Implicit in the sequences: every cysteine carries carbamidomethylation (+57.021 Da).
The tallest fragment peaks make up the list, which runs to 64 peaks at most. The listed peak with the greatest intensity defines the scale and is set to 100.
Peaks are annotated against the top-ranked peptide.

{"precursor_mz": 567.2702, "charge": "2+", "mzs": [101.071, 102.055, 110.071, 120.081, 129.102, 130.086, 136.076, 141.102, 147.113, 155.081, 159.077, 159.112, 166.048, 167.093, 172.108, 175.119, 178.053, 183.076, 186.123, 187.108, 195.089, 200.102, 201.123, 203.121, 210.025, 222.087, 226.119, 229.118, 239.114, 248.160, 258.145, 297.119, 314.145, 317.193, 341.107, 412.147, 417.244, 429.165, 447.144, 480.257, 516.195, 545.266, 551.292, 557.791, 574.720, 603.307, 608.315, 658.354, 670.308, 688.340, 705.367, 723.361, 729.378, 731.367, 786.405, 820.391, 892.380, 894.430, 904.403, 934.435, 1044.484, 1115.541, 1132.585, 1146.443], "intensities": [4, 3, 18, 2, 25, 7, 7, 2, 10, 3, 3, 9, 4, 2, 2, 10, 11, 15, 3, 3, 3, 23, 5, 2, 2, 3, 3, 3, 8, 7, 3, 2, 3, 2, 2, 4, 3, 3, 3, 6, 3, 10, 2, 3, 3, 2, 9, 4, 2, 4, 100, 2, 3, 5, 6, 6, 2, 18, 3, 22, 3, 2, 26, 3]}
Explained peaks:
y1: 175.119
y3: 317.193
y4: 480.257
y5: 551.292
y6: 608.315
y7: 705.367
y8: 820.391
y9: 934.435
b2: 200.102
b3: 314.145
y7-17: 688.340
y10-18: 1044.484
b2-17: 183.076
b3-17: 297.119
b4-17: 412.147
a2: 172.108
internal PG: 155.081
internal PGA: 226.119
immonium Q: 101.071
immonium Y: 136.076
Sequences that fit: {"AQNDPGAYAAR": "99%"}
Elemental formula: C47H72N16O17
Theoretical neutral mass: 1132.5261 Da
Share of listed intensity explained: 48%
Bonds covered: 8 of 10
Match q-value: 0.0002
Neutral mass: 1132.526 Da
Order not shown by the fragments: A1-Q2

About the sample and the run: The protein sample was treated with trypsin for digestion. Note that fragments of known charge are reported as if singly charged.